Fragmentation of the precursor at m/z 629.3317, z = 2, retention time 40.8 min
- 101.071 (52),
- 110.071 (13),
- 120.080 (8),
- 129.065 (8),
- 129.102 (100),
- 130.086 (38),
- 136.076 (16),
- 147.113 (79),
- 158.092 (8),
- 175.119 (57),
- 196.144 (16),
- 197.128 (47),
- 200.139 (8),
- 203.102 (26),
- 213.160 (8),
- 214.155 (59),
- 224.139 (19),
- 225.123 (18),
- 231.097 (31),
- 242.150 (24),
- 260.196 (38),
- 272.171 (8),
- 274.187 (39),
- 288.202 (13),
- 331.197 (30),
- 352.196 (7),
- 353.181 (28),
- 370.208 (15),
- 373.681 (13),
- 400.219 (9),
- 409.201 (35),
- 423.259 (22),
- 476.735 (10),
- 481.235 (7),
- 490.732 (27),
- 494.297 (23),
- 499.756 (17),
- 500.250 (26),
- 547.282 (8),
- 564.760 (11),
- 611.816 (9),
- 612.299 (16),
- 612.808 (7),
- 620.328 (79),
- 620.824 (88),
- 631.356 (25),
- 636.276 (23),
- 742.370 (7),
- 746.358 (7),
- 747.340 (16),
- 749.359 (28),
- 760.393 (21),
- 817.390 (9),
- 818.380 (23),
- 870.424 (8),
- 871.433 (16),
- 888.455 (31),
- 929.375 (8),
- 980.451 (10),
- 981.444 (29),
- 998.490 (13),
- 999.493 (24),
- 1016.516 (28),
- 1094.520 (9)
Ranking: {"QLQQEHAYLK": "secure"}
Modified residues: none
Formula: C56H88N16O17
Calculated mass: 1256.6513 Da
Precursor mass error: -2.0 ppm
Explained intensity: 70%
Bond coverage: 8 of 9
Ions assigned: y1 = 147.11 | y2 = 260.20 | y3 = 423.26 | y4 = 494.30 | y5 = 631.36 | y6 = 760.39 | y7 = 888.46 | y8 = 1016.52 | b2 = 242.15 | b3 = 370.21 | y1-H2O = 129.10 | y1-NH3 = 130.09 | y7-NH3 = 871.43 | y8-NH3 = 999.49 | y8-H2O²⁺ = 499.76 | y8-NH3²⁺ = 500.25 | b2-H2O = 224.14 | b2-NH3 = 225.12 | b3-H2O = 352.20 | b3-NH3 = 353.18 | b4-NH3 = 481.24 | b6-H2O = 746.36 | b6-NH3 = 747.34 | b6-H2O²⁺ = 373.68 | b7-H2O = 817.39 | b7-NH3 = 818.38 | b7-H2O²⁺ = 409.20 | b8-H2O = 980.45 | b8-NH3 = 981.44 | b8-H2O²⁺ = 490.73 | b9-NH3 = 1094.52 | a1 = 101.07 | a2 = 214.16 | precursor-H2O²⁺ = 620.33 | precursor-NH3²⁺ = 620.82 | imm. H = 110.07 | imm. Y = 136.08

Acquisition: Organisms in this study: Homo sapiens and Mus musculus. The digest was prepared with trypsin. For these measurements the instrument was Q Exactive.